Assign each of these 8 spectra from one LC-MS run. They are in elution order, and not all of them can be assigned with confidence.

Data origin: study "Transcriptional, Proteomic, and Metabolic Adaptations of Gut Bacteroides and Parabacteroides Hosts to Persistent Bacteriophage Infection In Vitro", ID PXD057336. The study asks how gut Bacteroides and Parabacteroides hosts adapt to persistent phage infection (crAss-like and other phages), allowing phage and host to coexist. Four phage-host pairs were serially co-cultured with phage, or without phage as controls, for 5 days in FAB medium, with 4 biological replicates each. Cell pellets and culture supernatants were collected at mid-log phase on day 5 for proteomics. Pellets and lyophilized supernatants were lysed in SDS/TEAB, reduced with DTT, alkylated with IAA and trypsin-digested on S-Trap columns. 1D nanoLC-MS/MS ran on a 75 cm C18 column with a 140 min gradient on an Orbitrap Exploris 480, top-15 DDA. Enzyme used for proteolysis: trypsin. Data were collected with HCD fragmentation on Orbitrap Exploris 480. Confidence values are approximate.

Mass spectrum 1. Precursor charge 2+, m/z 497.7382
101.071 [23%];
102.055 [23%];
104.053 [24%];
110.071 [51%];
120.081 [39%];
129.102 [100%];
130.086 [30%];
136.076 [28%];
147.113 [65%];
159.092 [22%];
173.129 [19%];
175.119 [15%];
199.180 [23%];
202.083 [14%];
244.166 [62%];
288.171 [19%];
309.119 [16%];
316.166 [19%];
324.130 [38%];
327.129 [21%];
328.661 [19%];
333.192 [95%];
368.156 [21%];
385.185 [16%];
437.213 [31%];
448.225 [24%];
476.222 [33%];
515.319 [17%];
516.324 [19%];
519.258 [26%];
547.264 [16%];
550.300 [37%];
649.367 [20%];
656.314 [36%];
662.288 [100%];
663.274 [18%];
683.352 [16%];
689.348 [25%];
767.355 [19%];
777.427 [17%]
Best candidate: AN[Ammonia-loss]GIHADWK (prob. 0.65)
Identified fragments: imm H = 110.071, y1-18 = 129.102, y1-17 = 130.086, y1 = 147.113, imm W = 159.092, y2-17 = 316.166, internal-HAD = 324.130, y5^2 = 328.661, y2 = 333.192, internal-IHAD = 437.213, y3 = 448.225, b5 = 476.222, y4 = 519.258, b6 = 547.264, y5 = 656.314, b7 = 662.288

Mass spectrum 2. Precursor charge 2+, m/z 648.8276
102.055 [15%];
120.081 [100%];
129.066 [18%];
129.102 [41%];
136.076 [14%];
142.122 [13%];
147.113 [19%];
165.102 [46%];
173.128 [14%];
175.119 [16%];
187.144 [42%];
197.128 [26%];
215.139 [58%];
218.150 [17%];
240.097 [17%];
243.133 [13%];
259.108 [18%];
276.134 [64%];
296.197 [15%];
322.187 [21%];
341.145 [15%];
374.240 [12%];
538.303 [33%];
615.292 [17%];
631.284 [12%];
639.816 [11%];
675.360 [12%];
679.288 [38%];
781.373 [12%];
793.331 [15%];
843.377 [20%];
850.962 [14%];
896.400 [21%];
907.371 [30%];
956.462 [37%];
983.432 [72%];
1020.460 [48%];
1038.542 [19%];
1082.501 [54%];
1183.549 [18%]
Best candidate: EQTYVHPFFK with an M+1 precursor (prob. 0.80)
Identified fragments: a1 = 102.055, imm F = 120.081, y1-18 = 129.102, imm Y = 136.076, y1 = 147.113, b2-18 = 240.097, b3-18 = 341.145, y4 = 538.303, p-17^2 = 639.816, y5 = 675.360, y8 = 1038.542

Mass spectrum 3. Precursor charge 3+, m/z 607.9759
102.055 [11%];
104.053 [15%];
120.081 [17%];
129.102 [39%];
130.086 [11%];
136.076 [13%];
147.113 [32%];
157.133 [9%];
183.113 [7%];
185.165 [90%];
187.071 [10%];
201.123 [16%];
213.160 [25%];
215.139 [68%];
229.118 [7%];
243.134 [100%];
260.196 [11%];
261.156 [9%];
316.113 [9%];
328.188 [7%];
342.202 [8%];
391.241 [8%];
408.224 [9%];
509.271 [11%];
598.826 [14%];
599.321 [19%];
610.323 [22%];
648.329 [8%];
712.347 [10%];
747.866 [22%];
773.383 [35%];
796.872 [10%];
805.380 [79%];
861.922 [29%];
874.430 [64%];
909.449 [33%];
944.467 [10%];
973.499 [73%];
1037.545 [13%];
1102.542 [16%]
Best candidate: VLDAEEQKGANFEMLK (prob. 0.99)
Modified residues: none
Explained intensity: 50%
Backbone bonds with an ion: 9 of 15
Identified fragments: imm E = 102.055, imm M = 104.053, imm F = 120.081, y1-18 = 129.102, y1-17 = 130.086, y1 = 147.113, a2 = 185.165, internal-DA = 187.071, internal-LD-28 = 201.123, b2 = 213.160, internal-LD = 229.118, y2 = 260.196, internal-DAE = 316.113, b3 = 328.188, y3 = 391.241, y12^2 = 712.347, y13^2 = 747.866, y14-17^2 = 796.872, y14^2 = 805.380, y15^2 = 861.922, y8 = 909.449, y9 = 1037.545

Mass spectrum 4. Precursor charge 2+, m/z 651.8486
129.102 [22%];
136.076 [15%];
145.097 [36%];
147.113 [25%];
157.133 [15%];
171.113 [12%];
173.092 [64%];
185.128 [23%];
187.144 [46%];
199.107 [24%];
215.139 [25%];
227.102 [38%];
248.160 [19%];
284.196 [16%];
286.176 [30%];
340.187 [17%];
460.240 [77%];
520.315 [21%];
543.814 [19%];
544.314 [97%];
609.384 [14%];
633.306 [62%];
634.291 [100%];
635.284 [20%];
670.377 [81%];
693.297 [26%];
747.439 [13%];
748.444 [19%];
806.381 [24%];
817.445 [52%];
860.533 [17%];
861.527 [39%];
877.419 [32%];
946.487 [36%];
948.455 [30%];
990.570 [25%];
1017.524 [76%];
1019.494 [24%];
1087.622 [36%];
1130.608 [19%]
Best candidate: TAIAEFPLPDTK (prob. 0.90)
Modified residues: none
Explained intensity: 39%
Backbone bonds with an ion: 8 of 11
Identified fragments: y1-18 = 129.102, a2 = 145.097, y1 = 147.113, b2 = 173.092, y2 = 248.160, b3 = 286.176, y4 = 460.240, y6 = 670.377, y7 = 817.445, y8 = 946.487, y9 = 1017.524, y10 = 1130.608

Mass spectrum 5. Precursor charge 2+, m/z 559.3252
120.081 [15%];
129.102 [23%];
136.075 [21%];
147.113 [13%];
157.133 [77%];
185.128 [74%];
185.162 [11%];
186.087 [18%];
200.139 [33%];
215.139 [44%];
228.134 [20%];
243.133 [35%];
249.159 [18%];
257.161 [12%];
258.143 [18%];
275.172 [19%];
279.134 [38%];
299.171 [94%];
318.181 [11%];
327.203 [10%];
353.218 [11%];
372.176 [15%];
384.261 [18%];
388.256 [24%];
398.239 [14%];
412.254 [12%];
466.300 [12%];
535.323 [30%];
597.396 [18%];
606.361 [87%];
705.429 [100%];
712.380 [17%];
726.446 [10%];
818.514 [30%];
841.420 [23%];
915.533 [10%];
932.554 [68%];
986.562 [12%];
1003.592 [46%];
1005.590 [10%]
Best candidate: IEELIKLPY (prob. 0.60)
Identified fragments: imm Y = 136.075, a2 = 215.139, b2 = 243.133, y2 = 279.134, b3 = 372.176, b6 = 726.446, y8-18 = 986.562

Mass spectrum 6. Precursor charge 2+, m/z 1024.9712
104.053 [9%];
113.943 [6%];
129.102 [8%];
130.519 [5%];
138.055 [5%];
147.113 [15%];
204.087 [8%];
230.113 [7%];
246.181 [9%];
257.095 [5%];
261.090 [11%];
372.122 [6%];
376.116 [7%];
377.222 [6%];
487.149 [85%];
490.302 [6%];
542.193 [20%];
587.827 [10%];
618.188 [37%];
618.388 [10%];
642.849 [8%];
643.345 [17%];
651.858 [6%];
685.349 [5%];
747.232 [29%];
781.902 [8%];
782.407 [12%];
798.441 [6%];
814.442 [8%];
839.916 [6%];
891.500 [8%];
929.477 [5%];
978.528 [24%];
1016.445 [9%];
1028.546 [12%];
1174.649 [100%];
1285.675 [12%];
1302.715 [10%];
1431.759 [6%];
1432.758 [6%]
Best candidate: C[Pyro-carbamidomethyl]LDDMEQPVSSADKLMVK (prob. 0.75)
Identified fragments: imm M = 104.053, y1-18 = 129.102, y1 = 147.113, y2 = 246.181, b2 = 257.095, internal-ME = 261.090, b3 = 372.122, internal-DME = 376.116, y3 = 377.222, b4 = 487.149, y4 = 490.302, y11^2 = 587.827, b5 = 618.188, y12-18^2 = 642.849, y12-17^2 = 643.345, y12^2 = 651.858, b6 = 747.232, y14^2 = 781.902, y14^2 M+1 = 782.407, y8 = 891.500, y9 = 978.528, p-17^2 = 1016.445, y11 = 1174.649, y12-17 = 1285.675, y12 = 1302.715, y13 = 1431.759, y13 M+1 = 1432.758

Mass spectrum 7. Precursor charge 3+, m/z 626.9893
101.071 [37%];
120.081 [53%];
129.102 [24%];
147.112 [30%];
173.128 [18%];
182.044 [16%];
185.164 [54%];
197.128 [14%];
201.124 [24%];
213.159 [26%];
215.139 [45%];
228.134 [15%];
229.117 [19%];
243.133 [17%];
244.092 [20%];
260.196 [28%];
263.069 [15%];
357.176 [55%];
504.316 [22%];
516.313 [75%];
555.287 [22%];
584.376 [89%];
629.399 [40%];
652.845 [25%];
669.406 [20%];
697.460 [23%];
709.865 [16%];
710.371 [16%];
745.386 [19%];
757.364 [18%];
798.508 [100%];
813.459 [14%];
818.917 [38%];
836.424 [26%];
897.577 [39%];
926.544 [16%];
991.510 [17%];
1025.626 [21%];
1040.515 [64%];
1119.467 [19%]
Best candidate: ELFANPDVDGGLIGGAALK and a sodium ion in place of a proton (+21.982 Da), position not fixed by the fragments (prob. 0.40)
Identified fragments: imm F = 120.081, y1-18 = 129.102, y1 = 147.112, a2 = 215.139, internal-GGL = 228.134, b2 = 243.133, y2 = 260.196, y6 = 516.313, y7 = 629.399, y14^2 = 652.845, y15^2 = 709.865, y15^2 M+1 = 710.371, y16^2 = 745.386, y17^2 = 818.917, b11-18 = 1119.467

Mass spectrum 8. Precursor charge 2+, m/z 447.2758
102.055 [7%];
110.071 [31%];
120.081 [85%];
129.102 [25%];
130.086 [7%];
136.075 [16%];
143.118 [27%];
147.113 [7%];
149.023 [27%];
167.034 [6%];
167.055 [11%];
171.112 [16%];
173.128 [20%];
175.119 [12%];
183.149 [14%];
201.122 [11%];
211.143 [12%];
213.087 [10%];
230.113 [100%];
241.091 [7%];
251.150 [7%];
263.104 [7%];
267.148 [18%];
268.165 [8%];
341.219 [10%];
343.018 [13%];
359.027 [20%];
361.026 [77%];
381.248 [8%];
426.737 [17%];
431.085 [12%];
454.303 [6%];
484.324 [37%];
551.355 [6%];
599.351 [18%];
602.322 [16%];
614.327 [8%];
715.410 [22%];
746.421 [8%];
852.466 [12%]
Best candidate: AVLGLPIPN (prob. 0.99)
Modified residues: none
Explained intensity: 25%
Backbone bonds with an ion: 5 of 8
Identified fragments: a2 = 143.118, b2 = 171.112, y2-17 = 213.087, y2 = 230.113, internal-GLP = 268.165, b4 = 341.219, internal-LGLP = 381.248, b5 = 454.303, b6 = 551.355